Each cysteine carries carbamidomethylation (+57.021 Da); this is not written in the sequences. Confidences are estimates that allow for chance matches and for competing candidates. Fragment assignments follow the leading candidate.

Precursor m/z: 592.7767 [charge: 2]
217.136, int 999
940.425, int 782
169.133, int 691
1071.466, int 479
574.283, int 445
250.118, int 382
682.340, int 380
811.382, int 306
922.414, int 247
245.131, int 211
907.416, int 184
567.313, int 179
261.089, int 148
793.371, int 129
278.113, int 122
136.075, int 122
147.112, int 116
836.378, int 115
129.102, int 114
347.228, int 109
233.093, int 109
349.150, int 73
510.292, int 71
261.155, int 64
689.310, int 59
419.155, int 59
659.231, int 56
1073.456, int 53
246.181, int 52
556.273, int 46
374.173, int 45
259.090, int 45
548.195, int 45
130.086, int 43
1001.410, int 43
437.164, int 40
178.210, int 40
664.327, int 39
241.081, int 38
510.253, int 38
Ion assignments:
147.112: y1 +K
246.181: y2 +V
347.228: y3 +T
510.292: y4 +Y
567.313: y5 +G
682.340: y6 +N[Deamidated]
811.382: y7 +E
940.425: y8 +E
1071.466: y9 +M
245.131: b2 +IM
374.173: b3 +E
129.102: y1-H2O
130.086: y1-NH3
664.327: y6-H2O
793.371: y7-H2O
922.414: y8-H2O
217.136: a2
233.093: int. ME-CO
241.081: int. EE-H2O
259.090: int. EE
261.089: int. ME
437.164: int. N[Deamidated]GYT
136.075: immonium Y
Assignment: IMEEN[Deamidated]GYTVK
Confidence: almost certain, 99%
Also possible: -
Precursor mass error: -3.6 ppm
Intensity explained: 66%
Backbone bonds with an ion: 9 of 9
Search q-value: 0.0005
Source protein: Methyltransferase (Fjoh_0447, A5FMT2)
Taxon: Flavobacterium johnsoniae
Stretches of unproven order: none

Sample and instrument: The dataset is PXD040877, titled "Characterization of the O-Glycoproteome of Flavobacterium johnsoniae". Organism: Flavobacterium johnsoniae UW101. The sample: strain: UW101; extract: SDS-PAGE gel bands, trypsin digest. Digestion was done with trypsin. The mass spectrometer used for acquisition was Orbitrap Fusion Lumos.